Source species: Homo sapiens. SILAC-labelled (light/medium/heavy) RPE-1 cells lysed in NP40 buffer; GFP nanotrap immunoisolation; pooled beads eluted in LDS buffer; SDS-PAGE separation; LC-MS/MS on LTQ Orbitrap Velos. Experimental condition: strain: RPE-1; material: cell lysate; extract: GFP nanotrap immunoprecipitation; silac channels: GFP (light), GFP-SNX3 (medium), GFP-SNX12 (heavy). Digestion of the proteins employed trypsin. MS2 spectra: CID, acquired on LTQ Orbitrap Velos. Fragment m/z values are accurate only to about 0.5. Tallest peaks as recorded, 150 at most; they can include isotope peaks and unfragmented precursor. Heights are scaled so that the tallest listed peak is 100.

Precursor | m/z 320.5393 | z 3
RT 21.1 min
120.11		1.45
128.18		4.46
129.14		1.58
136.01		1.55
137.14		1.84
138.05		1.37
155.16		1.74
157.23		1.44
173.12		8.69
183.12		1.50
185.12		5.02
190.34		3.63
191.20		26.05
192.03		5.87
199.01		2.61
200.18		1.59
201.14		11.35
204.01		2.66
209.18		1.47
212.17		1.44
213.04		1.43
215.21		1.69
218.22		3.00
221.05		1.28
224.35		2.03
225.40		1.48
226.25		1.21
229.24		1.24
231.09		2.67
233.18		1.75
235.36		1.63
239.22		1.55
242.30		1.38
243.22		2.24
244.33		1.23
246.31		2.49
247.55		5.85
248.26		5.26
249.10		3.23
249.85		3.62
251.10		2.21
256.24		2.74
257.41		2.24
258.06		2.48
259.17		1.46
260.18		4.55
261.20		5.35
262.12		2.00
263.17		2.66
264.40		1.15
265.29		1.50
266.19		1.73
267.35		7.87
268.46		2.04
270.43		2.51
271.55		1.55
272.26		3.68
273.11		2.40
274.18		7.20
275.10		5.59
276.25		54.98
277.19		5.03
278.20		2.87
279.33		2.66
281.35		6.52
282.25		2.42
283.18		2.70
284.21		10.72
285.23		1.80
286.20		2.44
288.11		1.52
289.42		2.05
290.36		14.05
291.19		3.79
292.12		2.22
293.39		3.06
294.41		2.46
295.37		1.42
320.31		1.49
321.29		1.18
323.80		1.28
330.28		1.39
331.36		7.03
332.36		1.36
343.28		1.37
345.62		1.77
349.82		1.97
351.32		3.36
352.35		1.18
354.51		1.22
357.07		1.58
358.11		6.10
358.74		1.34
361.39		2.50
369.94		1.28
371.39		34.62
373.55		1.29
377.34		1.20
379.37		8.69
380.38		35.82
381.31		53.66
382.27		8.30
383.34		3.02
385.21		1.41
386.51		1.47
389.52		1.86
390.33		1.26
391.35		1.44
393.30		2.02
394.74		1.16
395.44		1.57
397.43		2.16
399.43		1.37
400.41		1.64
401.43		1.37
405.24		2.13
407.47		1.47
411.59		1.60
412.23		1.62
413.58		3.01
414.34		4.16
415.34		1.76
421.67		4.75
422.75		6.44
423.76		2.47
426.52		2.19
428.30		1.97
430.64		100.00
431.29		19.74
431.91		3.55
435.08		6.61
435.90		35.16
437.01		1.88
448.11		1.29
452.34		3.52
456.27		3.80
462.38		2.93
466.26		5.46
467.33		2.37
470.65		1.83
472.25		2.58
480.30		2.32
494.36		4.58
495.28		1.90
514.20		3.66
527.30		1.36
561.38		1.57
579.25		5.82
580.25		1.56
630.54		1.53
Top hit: VTEK(+8)IPVR(+10) - 0.98
Modifications: a heavy SILAC label on K4 and a heavy SILAC label on R8
Calculated mass: 958.5930 Da
Explained intensity: 43%
Bonds covered: 6 of 7
From protein: Heterogeneous nuclear ribonucleoprotein U (HNRNPU, Q00839)
Protein positions: 340-347
Protein's organism: Homo sapiens
Precursor neutral mass: 958.596 Da
Residues the ladder does not order: E3-K4
Assignments: 430.64 (y(7)²⁺), 381.31 (y(3)), 380.38 (y(6)²⁺), 371.39 (y(6)-H2O²⁺), 191.20 (y(3)²⁺), 290.36 (b(5)²⁺), 201.14 (b(2)), 284.21 (y(2)), 173.12 (a(2)), 379.37 (b(7)-H2O²⁺), 382.27 (y(3)+i), 466.26 (b(4)), 185.12 (y(1)), 494.36 (y(4)), 495.28 (y(4)+i)